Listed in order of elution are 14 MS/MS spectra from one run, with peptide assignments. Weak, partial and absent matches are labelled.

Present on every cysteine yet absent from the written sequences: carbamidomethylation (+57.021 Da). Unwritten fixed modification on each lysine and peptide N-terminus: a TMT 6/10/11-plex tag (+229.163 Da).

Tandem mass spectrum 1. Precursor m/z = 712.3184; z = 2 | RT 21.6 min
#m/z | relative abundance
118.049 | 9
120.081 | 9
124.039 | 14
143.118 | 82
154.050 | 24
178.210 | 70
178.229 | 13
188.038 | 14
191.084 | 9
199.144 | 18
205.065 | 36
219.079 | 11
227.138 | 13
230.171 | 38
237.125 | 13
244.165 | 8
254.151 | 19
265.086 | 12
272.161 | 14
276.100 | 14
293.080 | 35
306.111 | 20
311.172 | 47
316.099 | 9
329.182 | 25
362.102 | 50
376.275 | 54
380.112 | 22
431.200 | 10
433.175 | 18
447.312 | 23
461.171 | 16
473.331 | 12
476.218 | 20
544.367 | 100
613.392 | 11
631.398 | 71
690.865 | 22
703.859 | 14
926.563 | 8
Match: unassigned

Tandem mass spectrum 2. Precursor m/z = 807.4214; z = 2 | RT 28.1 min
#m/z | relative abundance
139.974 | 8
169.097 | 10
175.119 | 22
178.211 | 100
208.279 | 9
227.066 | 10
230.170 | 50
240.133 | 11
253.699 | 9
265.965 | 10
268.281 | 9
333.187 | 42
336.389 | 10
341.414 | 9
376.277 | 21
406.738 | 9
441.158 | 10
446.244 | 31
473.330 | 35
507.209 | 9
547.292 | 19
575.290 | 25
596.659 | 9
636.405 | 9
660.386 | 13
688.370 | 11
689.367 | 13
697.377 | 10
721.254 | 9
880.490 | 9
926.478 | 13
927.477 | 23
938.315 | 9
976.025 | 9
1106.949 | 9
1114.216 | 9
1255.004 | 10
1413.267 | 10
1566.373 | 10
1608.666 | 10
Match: TDELPAAAPADSAR
How sure: moderate, 70%
Assignments: y_1 = 175.12; y_3 = 333.19; y_10 = 926.48; b_2 = 446.24; b_3 = 575.29; b_4 = 688.37; a_3 = 547.29; int. PAA = 240.13; cleaved tag = 230.17

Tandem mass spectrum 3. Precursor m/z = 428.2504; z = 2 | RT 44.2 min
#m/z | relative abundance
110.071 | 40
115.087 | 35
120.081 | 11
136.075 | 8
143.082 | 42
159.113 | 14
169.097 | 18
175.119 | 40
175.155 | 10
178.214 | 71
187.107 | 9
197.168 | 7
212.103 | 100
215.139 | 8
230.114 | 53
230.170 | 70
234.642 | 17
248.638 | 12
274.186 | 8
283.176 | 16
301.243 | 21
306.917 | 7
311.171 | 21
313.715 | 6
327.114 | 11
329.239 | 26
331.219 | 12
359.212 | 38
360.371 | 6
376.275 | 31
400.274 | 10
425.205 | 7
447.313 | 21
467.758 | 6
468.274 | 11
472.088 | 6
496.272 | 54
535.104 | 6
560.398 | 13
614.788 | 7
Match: no confident match

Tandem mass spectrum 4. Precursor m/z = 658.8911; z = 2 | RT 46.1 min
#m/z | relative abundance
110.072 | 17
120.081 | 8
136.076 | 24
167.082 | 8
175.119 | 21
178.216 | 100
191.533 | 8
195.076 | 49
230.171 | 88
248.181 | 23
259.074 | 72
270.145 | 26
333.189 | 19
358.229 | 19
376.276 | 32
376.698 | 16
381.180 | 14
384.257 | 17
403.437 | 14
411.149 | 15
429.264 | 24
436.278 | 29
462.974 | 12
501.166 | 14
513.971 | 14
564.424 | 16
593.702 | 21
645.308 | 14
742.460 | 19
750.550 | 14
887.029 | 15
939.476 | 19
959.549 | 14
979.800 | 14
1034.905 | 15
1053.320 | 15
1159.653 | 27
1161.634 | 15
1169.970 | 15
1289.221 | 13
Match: QALLSLEGTR
How sure: moderate, 70%
Assignments: y_1 = 175.12; y_3 = 333.19; y_9 = 959.55; b_1 = 358.23; b_2 = 429.26; b_5 = 742.46; y_6-NH3 = 645.31; cleaved tag = 230.17

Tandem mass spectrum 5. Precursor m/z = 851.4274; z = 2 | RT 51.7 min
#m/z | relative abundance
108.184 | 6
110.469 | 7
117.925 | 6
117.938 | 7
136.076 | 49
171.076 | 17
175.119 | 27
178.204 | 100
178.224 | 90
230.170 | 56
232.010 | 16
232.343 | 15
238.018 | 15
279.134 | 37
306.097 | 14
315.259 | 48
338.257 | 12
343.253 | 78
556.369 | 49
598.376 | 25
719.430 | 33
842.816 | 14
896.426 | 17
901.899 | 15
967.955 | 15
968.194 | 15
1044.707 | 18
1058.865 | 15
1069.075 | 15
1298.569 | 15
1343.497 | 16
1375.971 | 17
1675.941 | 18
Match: no confident match

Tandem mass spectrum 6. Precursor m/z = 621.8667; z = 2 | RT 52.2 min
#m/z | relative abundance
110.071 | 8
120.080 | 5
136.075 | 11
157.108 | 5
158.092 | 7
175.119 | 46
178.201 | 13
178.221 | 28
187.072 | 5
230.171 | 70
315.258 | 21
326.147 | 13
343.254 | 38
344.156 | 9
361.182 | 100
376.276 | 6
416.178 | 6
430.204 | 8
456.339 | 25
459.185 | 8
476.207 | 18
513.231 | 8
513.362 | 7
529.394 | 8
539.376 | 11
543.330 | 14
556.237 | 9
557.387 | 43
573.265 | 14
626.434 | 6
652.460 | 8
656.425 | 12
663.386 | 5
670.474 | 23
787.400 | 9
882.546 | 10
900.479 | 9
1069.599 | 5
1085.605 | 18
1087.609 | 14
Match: not identified

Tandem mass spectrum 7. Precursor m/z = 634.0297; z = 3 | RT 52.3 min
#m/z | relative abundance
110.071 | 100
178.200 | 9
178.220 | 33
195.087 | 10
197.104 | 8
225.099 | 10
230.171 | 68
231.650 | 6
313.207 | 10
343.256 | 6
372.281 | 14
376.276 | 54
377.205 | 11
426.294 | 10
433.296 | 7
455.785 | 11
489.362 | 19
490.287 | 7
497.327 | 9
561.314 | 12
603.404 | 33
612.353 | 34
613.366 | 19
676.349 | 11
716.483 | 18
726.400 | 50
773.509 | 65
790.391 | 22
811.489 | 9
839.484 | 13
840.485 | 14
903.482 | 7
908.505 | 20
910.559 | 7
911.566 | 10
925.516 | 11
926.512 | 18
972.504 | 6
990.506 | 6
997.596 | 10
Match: unassigned

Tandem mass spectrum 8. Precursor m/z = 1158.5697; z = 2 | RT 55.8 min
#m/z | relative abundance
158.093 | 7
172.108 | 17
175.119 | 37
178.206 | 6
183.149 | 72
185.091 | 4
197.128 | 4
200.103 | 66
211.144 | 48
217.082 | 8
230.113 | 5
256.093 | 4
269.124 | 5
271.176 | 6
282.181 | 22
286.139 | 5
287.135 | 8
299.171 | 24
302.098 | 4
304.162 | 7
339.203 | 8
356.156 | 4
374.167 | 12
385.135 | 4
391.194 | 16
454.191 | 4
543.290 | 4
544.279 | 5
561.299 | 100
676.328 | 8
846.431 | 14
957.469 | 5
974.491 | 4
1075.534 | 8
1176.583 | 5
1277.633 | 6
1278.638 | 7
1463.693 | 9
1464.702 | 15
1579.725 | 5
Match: no peptide assigned

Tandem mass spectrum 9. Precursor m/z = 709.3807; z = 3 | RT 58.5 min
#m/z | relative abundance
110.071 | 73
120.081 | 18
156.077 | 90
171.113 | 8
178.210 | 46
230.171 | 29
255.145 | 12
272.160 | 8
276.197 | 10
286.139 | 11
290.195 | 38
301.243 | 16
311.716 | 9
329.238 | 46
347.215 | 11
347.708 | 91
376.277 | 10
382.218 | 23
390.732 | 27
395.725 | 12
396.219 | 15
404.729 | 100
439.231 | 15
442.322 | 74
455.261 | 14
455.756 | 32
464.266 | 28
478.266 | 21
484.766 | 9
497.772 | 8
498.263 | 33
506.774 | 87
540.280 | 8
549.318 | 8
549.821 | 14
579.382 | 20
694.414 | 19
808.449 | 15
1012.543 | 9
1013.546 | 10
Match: VIHNSM(ox)CIAEIDLIPR
How sure: very weak, 30%
Assignments: b_1 = 329.24; b_2 = 442.32; b_3 = 579.38; b_3++ = 290.20; b_4++ = 347.22; b_5++ = 390.73; y_2-NH3 = 255.15; b_5-NH3++ = 382.22; a_1 = 301.24; imm. H = 110.07; cleaved tag = 230.17

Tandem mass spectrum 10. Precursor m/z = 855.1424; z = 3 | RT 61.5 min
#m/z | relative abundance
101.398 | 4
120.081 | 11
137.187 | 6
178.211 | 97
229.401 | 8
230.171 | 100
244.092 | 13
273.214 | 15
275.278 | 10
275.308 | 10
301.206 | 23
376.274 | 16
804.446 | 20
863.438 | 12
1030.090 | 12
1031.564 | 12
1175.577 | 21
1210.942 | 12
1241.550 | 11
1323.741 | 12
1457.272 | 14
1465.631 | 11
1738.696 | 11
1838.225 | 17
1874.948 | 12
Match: ALFQDVQKPSQDEWGK
How sure: strong, 90%
Monoisotopic mass: 2562.4051 Da; Intensity explained: 47%
Assignments: y_1 = 376.27; y_5 = 863.44; y_8 = 1175.58; b_1 = 301.21; b_5 = 804.45; b_7 = 1031.56; a_1 = 273.21; imm. F = 120.08; cleaved tag = 230.17

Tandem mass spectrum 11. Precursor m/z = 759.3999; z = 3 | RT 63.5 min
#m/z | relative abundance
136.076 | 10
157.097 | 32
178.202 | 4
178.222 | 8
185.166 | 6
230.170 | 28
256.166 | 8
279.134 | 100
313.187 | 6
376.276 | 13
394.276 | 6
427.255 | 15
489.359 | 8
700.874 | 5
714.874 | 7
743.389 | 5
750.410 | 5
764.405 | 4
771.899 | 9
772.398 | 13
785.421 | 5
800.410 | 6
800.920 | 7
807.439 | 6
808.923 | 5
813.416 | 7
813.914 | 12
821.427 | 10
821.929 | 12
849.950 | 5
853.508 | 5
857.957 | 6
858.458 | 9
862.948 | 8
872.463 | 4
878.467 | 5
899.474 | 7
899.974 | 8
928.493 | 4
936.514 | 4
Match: M(ox)FGIQESIQRSGSSM(ox)K
How sure: weak, 60%
Assignments: y_1 = 376.28; cleaved tag = 230.17

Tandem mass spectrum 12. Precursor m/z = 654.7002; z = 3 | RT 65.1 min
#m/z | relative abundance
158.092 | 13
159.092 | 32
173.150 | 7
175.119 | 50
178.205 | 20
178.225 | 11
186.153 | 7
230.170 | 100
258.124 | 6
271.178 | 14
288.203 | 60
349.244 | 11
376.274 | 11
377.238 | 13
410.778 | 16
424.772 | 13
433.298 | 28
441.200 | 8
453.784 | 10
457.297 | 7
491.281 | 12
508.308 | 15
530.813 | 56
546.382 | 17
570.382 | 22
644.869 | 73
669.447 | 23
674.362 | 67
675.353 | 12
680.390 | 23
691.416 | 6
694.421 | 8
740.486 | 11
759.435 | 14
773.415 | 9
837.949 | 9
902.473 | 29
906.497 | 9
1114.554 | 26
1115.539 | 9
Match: no peptide assigned
Part of the spectrum fits: AVGIVATTGVSTEIGK [z=3] - y_1 = 376.27; y_2 = 433.30; b_3 = 457.30; y_3 = 546.38; b_4 = 570.38; b_5 = 669.45; b_6 = 740.49

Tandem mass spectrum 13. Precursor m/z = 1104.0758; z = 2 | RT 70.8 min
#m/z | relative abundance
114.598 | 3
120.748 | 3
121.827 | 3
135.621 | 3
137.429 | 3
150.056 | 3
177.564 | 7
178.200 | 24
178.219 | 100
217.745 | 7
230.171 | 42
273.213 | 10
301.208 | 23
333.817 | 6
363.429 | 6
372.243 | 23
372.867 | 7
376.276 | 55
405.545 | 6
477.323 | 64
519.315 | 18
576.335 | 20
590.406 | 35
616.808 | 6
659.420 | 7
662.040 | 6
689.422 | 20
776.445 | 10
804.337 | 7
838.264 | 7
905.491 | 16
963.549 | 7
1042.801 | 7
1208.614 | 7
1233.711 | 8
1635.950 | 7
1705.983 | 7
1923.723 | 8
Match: unknown

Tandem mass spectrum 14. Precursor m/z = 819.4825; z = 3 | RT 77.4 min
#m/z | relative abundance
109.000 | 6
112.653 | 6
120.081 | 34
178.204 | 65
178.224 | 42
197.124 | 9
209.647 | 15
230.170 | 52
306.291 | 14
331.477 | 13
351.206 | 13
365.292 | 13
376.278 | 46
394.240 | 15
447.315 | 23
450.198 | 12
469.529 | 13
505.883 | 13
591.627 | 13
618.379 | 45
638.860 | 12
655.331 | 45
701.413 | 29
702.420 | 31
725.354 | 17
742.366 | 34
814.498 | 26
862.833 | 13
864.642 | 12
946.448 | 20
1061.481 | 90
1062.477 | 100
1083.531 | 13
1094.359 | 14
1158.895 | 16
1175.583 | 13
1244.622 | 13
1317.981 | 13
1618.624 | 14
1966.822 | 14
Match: no confident match
Part of the spectrum fits: YFDSFGDLSSASAIM(ox)GNAK [z=3] - y_1 = 376.28; y_2 = 447.32; y_4 = 618.38; b_3 = 655.33; b_4 = 742.37; b_6 = 946.45; b_7 = 1061.48

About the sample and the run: This sample is of Mus musculus origin. Sample conditions: run type: fraction series; material: tibialis anterior muscle. The proteins were cleaved with trypsin. Spectra were recorded on LTQ Orbitrap Elite using HCD fragmentation.